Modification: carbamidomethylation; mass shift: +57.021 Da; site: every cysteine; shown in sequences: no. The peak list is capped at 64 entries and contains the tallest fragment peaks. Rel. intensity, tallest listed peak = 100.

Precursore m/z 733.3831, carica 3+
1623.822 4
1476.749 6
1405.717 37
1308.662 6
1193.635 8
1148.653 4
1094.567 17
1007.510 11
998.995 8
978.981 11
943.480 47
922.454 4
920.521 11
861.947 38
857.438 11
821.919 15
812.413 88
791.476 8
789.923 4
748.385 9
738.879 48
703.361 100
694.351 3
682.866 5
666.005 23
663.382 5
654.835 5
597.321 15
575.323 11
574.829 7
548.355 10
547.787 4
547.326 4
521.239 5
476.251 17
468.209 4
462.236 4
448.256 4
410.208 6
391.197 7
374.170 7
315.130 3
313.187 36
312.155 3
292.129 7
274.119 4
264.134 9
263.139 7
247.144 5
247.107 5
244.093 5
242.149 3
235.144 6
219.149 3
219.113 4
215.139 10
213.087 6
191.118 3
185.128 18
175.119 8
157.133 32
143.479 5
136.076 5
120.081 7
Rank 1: not identified

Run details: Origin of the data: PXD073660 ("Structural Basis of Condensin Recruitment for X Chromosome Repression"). Derived from Caenorhabditis elegans. Recombinant proteins cross-linked with 0.5 mM BS3, cross-linked bands excised from SDS-PAGE, in-gel trypsin digest; Vanquish Neo with 50 cm µPAC Neo column, 60 min gradient; Orbitrap Ascend DDA, stepped HCD. Sample details: treatment: BS3 cross-linking; dose: 0.5 mM BS3; extract: in-gel trypsin digest of cross-linked bands. Digestion of the proteins employed trypsin. For these measurements the instrument was Orbitrap Ascend.